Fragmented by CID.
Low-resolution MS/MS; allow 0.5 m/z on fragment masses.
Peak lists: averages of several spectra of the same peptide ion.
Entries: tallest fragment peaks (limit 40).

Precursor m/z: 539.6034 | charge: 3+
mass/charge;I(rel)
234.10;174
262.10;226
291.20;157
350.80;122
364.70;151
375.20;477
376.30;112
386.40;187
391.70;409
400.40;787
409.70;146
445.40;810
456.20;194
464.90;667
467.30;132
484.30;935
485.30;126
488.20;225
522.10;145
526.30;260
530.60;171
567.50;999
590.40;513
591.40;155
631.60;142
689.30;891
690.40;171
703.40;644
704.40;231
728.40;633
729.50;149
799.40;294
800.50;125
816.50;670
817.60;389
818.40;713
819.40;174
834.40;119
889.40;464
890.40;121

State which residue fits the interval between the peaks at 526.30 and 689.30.
The interval measures 163.00 and matches tyrosine (Y), residue mass 163.06.

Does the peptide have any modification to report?
No reportable modification.

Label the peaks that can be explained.
526.30 [y4], 689.30 [y5], 818.40 [y6], 409.70 [y6^2], 889.40 [y7], 445.40 [y7^2], 567.50 [y9^2], 484.30 [b4], 291.20 [b5^2], 728.40 [b6], 364.70 [b6^2], 799.40 [b7], 400.40 [b7^2], 464.90 [b8^2], 467.30 [b4-17], 485.30 [b4 M+1], 690.40 [y5 M+1], 729.50 [b6 M+1], 800.50 [b7 M+1], 819.40 [y6 M+1], 890.40 [y7 M+1]

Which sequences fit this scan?
KQNIPFAEYDTYK (99%)